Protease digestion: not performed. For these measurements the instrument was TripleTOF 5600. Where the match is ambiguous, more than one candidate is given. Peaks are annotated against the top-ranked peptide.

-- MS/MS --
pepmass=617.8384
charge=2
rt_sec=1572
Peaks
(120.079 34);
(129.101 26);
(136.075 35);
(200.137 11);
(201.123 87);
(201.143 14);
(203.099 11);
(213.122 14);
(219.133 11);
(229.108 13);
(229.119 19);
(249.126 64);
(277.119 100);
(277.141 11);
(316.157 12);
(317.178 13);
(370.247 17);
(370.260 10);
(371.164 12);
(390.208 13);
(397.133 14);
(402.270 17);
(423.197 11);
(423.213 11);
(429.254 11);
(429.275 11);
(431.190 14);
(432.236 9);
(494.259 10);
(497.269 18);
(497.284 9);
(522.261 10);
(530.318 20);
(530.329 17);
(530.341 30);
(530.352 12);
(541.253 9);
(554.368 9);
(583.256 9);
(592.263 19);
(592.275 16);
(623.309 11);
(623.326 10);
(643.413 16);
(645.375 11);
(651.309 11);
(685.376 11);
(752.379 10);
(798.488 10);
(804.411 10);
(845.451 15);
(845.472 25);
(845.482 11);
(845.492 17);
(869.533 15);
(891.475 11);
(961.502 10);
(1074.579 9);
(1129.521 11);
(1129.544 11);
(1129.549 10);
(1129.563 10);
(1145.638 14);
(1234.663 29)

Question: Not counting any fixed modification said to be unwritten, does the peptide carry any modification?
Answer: None to report.

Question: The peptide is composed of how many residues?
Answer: 12 residues.

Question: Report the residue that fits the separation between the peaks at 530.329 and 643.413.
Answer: With a residue mass of 113.084, leucine or isoleucine (L/I) matches the gap of 113.084.

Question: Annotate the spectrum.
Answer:
y4: 402.270
y6: 530.329
y7: 643.413
y9: 845.472
b2: 277.119
b3: 390.208
b5: 592.263
b9: 961.502
b10: 1074.579
b11: 1145.638
a2: 249.126
precursor: 1234.663
internal IGAK: 370.247
immonium F: 120.079

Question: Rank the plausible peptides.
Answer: FEISDIGAKIAA
Confidence in the match: 99%
Not ruled out: none found

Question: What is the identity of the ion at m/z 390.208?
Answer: The peak at m/z 390.208 is assigned to b3, which represents the first 3 residues (FEI), charge 1+.

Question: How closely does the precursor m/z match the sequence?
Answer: The expected m/z is 617.8375, making the error +1.4 ppm.